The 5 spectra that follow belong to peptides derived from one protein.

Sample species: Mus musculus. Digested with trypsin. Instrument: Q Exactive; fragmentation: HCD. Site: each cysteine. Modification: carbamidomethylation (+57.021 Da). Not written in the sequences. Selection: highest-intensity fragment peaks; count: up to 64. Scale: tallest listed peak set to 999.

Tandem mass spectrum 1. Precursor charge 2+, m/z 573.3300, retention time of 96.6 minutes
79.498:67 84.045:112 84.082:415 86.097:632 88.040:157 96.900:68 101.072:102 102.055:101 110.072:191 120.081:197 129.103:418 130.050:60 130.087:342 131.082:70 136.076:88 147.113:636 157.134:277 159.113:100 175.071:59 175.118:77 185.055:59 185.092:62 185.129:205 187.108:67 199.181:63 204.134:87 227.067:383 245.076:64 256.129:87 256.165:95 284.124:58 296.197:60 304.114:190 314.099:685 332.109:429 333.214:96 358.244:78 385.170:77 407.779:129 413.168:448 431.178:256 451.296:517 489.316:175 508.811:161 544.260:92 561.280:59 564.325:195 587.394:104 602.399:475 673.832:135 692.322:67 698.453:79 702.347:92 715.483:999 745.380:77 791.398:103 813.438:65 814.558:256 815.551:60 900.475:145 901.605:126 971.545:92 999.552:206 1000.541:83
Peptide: (+42.01)-SDSVILRSVK
Confidence: 99%
Labelled peaks: 147.11 (y1+ +K), 333.21 (y3+ +SV), 489.32 (y4+ +R), 602.40 (y5+ +L), 715.48 (y6+ +I), 358.24 (y6++), 814.56 (y7+ +V), 407.78 (y7++), 451.30 (y8++ +S), 508.81 (y9++ +D), 130.05 (b1+ +(+42.01)-S), 245.08 (b2+ +D), 332.11 (b3+ +S), 431.18 (b4+ +V), 544.26 (b5+ +I), 813.44 (b7+ +LR), 900.48 (b8+ +S), 999.55 (b9+ +V), 129.10 (y1-H2O+), 130.09 (y1-NH3+), 698.45 (y6-NH3+), 227.07 (b2-H2O+), 314.10 (b3-H2O+), 413.17 (b4-H2O+), 102.06 (a1+), 304.11 (a3+), 564.33 (p-H2O++), 159.11 (int. SV-CO), 187.11 (int. SV), 84.08 (immonium K-NH3), 86.10 (immonium L/I), 88.04 (immonium D)

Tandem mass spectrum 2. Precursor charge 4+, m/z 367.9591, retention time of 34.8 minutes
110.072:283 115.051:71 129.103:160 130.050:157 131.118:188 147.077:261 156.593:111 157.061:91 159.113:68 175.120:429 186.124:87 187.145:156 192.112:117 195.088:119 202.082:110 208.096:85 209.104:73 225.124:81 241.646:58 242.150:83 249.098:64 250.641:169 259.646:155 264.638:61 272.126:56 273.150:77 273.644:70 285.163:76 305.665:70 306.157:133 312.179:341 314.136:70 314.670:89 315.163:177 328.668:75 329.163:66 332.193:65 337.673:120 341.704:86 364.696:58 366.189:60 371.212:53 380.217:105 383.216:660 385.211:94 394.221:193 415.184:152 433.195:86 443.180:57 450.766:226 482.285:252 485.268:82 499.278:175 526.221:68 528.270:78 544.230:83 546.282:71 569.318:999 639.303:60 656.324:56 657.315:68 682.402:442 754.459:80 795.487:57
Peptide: IQHGHTIISVAHR
Confidence: 99%
Labelled peaks: 175.12 (y1+ +R), 312.18 (y2+ +H), 156.59 (y2++), 383.22 (y3+ +A), 192.11 (y3++), 482.29 (y4+ +V), 241.65 (y4++), 569.32 (y5+ +S), 285.16 (y5++), 682.40 (y6+ +I), 341.70 (y6++), 795.49 (y7+ +I), 242.15 (b2+ +IQ), 337.67 (b6++), 366.19 (y3-NH3+), 225.12 (b2-NH3+), 656.32 (b6-H2O+), 657.32 (b6-NH3+), 328.67 (b6-H2O++), 329.16 (b6-NH3++), 385.21 (b7-H2O++), 485.27 (b9-H2O++), 195.09 (int. HG), 209.10 (int. AH), 433.20 (int. HGHT), 110.07 (immonium H)

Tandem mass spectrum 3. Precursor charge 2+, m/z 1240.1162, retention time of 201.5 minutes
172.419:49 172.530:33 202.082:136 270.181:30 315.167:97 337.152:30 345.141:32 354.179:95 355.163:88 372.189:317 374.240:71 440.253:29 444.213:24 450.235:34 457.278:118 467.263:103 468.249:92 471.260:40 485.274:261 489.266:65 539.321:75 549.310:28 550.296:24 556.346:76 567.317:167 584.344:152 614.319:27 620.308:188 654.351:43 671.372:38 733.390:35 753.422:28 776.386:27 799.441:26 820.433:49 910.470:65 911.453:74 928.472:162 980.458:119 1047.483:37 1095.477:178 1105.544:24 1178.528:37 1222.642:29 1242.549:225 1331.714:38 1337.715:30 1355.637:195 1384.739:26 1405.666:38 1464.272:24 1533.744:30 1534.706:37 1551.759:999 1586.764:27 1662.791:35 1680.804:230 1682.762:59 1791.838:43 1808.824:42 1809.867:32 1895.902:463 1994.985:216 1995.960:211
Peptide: SNIGIVSQEPVLFDCSIMDNIK
Confidence: 99%
Labelled peaks: 374.24 (y3+ +NIK), 489.27 (y4+ +D), 620.31 (y5+ +M), 733.39 (y6+ +I), 820.43 (y7+ +S), 980.46 (y8+ +C), 1095.48 (y9+ +D), 1242.55 (y10+ +F), 1355.64 (y11+ +L), 1551.76 (y13+ +PV), 776.39 (y13++), 1680.80 (y14+ +E), 1808.82 (y15+ +Q), 1895.90 (y16+ +S), 1994.99 (y17+ +V), 202.08 (b2+ +SN), 315.17 (b3+ +I), 372.19 (b4+ +G), 485.27 (b5+ +I), 584.34 (b6+ +V), 671.37 (b7+ +S), 799.44 (b8+ +Q), 928.47 (b9+ +E), 1384.74 (b13+), 471.26 (y4-H2O+), 1533.74 (y13-H2O+), 1534.71 (y13-NH3+), 1662.79 (y14-H2O+), 1791.84 (y15-NH3+), 354.18 (b4-H2O+), 355.16 (b4-NH3+), 467.26 (b5-H2O+), 468.25 (b5-NH3+), 567.32 (b6-NH3+), 654.35 (b7-NH3+), 910.47 (b9-H2O+), 911.45 (b9-NH3+), 457.28 (a5+), 556.35 (a6+), 270.18 (int. GIV), 345.14 (int. SQE), 444.21 (int. VSQE)

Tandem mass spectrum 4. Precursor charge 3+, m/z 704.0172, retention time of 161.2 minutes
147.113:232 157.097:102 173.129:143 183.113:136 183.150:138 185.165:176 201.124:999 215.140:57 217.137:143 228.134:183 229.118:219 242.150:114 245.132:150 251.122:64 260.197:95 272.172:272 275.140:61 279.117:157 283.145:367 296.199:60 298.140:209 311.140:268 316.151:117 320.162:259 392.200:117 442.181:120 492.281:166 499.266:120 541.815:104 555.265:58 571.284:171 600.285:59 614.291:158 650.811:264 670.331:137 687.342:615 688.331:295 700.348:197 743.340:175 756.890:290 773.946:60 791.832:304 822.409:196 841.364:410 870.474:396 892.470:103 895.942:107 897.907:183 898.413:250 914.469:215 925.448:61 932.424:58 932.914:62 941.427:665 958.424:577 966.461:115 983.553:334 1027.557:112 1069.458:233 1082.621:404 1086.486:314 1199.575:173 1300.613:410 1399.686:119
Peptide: GVYFMLVTLQSQEDNTHK
Confidence: 99%
Labelled peaks: 147.11 (y1+ +K), 499.27 (y4+ +NTH), 614.29 (y5+ +D), 743.34 (y6+ +E), 958.42 (y8+ +SQ), 1086.49 (y9+ +Q), 1199.58 (y10+ +L), 600.29 (y10++), 1300.61 (y11+ +T), 650.81 (y11++), 1399.69 (y12+ +V), 700.35 (y12++), 756.89 (y13++ +L), 822.41 (y14++ +M), 895.94 (y15++ +F), 157.10 (b2+ +GV), 320.16 (b3+ +Y), 1069.46 (y9-NH3+), 392.20 (int. FML), 442.18 (int. YFM), 555.27 (int. YFML)

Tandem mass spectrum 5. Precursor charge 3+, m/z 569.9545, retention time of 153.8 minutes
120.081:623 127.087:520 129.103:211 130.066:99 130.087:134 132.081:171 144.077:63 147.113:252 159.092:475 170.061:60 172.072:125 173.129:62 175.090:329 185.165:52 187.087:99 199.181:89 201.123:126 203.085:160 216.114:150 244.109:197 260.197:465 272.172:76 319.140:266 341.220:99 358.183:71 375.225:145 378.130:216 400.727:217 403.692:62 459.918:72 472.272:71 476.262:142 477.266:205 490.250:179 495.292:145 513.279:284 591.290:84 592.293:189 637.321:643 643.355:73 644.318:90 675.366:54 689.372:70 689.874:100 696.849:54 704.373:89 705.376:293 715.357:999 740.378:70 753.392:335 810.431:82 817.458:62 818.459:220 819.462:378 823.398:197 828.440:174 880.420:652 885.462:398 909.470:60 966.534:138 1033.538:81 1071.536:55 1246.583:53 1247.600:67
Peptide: AMLRQDIGWFDDLK
Confidence: 99%
Labelled peaks: 147.11 (y1+ +K), 260.20 (y2+ +L), 375.23 (y3+ +D), 490.25 (y4+ +D), 637.32 (y5+ +F), 823.40 (y6+ +W), 880.42 (y7+ +G), 696.85 (y11++), 753.39 (y12++ +L), 203.09 (b2+ +AM), 472.27 (b4+ +LR), 715.36 (b6+ +QD), 358.18 (b6++), 828.44 (b7+ +I), 885.46 (b8+ +G), 1071.54 (b9+ +W), 129.10 (y1-H2O+), 130.09 (y1-NH3+), 403.69 (y6-NH3++), 810.43 (b7-H2O+), 175.09 (a2+), 216.11 (int. GW-CO), 244.11 (int. GW), 378.13 (int. FDD), 513.28 (int. LRQD), 120.08 (immonium F), 159.09 (immonium W)

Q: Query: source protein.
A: Bile salt export pump (Abcb11, Q9QY30).

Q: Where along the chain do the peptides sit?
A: SDSVILRSVK (2-11), IQHGHTIISVAHR (604-616), GVYFMLVTLQSQEDNTHK (648-665), AMLRQDIGWFDDLK (838-851), SNIGIVSQEPVLFDCSIMDNIK (1154-1175).

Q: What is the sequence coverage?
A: The peptides cover 77 of the 1321 residues, i.e. 6%.